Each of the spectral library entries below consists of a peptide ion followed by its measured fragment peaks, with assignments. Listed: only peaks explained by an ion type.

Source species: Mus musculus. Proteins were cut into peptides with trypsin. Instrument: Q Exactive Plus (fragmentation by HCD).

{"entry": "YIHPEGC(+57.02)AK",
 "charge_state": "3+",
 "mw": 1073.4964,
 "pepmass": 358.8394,
 "MZ": [136.076,86.097,84.081,661.296,110.072,129.102,147.113,435.202,102.055,84.045,130.087,564.244,444.155,249.158,399.680,515.194,133.043,414.213,331.153,218.150,396.205,201.124,546.235],
 "intensity": [100,71,68,60,55,45,19,18,14,11,10,9,6,6,6,5,5,5,5,4,4,4,4],
 "assignment": ["Imm-Y","Imm-L/I","Imm-K-NH3","y6","Imm-H","y1-H2O","y1","y4","Imm-E","Imm-E-H2O","y1-NH3","y5","int(PEGC(+57.02))","a2","y7++","int(PEGC(+57.02)A)","Imm-C(cam)","b3","y6++","y2","b3-H2O","y2-NH3","y5-H2O"]}
Confidence: very high, 99%

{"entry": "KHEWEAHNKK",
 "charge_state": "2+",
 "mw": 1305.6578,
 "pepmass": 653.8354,
 "MZ": [110.072,129.102,1041.508,912.468,267.109,266.161,377.192,389.252,1178.559,597.350,726.398,243.146,395.210],
 "intensity": [100,88,73,61,60,24,23,21,18,13,13,12,11],
 "assignment": ["Imm-H","y1-H2O","y8","y7","int(HE)","b2","b3-H2O","y3","y9","y5","y6","int(NK)","b3"]}
Confidence: very high, 99%